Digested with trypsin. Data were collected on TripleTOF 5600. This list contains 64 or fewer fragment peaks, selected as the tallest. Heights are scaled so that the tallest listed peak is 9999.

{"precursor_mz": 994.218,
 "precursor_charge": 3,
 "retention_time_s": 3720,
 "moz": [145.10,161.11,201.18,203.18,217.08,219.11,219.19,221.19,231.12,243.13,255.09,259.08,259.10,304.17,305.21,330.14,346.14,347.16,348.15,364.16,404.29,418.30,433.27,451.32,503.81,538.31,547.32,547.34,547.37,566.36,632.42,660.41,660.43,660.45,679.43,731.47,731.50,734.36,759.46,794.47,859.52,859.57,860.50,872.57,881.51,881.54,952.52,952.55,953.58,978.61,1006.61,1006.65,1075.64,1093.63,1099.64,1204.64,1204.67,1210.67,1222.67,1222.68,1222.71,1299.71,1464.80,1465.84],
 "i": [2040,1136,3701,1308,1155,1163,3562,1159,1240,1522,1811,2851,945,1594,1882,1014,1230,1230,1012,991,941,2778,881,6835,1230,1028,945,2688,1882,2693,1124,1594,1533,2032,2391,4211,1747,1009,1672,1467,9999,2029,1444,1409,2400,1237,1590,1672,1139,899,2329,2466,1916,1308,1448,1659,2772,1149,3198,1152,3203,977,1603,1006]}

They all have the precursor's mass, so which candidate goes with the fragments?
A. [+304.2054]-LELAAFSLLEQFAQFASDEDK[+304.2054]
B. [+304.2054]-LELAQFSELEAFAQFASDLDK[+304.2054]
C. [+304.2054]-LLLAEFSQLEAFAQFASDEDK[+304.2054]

B
Matching b and y ions: 5 for A, 12 for B and 2 for C.

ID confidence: very strong, 99%
Fragment ions: 859.52: b5, 451.32: y1, 731.47: b4, 1222.67: b8, 418.30: b1, 547.34: b2, 679.43: y3, 1006.61: b6, 1204.64: b8-H2O, 1464.80: b10, 952.52: y6, 660.43: b3, 1093.63: b7, 632.42: a3, 330.14: internal EAF-H2O, 348.15: internal EAF